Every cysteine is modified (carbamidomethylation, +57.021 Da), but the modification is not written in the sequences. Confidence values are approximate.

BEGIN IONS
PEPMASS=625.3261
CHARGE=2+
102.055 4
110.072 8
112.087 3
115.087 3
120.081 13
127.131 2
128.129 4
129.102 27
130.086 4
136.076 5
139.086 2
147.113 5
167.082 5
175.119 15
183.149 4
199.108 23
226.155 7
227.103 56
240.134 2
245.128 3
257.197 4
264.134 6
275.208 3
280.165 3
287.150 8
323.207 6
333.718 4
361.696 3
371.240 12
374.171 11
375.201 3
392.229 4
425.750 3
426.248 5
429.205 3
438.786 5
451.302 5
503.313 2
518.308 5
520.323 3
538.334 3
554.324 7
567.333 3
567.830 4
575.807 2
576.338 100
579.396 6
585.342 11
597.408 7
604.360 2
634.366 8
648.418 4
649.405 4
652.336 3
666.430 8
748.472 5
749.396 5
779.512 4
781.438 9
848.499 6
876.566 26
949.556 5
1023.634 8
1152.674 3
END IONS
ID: unassigned
Precursor neutral mass: 1248.638 Da

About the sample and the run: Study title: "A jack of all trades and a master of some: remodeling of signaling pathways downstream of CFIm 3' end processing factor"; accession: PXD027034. The sample was taken from Homo sapiens. Recorded for this sample: material: cultured cells (cell line). Analysis was carried out on Q Exactive HF.